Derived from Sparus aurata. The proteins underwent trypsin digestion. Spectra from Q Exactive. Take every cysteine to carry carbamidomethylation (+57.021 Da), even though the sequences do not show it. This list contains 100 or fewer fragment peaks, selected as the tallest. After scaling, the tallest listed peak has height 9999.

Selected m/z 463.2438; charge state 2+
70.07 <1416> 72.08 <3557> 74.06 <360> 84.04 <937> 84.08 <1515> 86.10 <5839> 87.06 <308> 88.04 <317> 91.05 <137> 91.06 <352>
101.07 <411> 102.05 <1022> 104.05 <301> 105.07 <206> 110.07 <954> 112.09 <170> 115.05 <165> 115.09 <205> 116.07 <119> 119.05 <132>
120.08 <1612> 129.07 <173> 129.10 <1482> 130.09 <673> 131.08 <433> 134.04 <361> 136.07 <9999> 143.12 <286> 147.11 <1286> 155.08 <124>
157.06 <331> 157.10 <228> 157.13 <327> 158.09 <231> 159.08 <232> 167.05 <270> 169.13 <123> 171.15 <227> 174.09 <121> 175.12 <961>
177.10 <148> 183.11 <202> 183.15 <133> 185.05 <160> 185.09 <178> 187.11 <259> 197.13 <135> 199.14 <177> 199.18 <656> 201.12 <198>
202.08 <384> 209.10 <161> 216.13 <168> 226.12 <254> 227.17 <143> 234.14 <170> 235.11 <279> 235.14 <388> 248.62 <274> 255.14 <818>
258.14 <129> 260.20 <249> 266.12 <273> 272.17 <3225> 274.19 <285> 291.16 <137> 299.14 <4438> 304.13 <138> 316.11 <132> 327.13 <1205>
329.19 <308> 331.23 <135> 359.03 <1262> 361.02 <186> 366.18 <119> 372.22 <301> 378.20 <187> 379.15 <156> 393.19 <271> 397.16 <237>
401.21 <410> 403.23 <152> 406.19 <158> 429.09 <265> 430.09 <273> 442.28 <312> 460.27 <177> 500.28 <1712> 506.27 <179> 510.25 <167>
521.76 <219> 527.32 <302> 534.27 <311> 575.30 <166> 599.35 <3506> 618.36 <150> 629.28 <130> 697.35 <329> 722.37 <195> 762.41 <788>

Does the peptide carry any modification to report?
Negative.

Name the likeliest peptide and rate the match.
1) YYVVEPR (confidence 99%)

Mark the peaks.
y1 at 175.12; y2 at 272.17; y3 at 401.21; y4 at 500.28; y5 at 599.35; y6 at 762.41; b2 at 327.13; y1-17 at 158.09; y2-17 at 255.14; a2 at 299.14; internal-VV-28 at 171.15; internal-VV at 199.14; imm. P at 70.07; imm. V at 72.08; imm. E-18 at 84.04; imm. E at 102.05; imm. R-17 at 112.09; imm. Y at 136.07

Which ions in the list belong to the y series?
y1, y2, y3, y4, y5 and y6.

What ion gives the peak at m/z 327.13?
That's b2 at m/z 327.13, in other words the first 2 residues (YY), charge 1+.

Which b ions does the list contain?
b2.